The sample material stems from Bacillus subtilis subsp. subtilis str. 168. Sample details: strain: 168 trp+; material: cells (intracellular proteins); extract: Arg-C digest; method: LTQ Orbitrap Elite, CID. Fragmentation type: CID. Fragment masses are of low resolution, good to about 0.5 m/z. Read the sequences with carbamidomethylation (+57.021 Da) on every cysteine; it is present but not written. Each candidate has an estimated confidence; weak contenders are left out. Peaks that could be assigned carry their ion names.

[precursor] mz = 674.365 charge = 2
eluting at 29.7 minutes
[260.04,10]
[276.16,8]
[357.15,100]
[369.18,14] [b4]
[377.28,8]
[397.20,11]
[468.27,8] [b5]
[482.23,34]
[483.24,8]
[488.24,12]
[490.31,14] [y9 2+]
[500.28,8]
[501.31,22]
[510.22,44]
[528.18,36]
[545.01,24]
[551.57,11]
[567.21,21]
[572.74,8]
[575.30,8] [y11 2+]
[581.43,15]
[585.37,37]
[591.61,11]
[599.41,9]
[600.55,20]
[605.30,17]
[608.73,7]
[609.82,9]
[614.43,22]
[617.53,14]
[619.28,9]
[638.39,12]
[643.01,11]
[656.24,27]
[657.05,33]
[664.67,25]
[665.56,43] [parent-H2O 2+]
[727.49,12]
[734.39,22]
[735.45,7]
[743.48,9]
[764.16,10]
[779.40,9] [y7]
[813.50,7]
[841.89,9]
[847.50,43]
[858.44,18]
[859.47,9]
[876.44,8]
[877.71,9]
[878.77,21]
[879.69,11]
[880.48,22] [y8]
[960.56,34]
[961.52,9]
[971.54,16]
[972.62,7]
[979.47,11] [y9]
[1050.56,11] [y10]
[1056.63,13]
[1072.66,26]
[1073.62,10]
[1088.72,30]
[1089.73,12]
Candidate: VVVAVTDQGFANK
Certainty: high, 90%
Theoretical neutral mass: 1346.7194 Da
Cleavages seen: 5 of 12
Species: Bacillus subtilis
Neutral mass: 1346.715 Da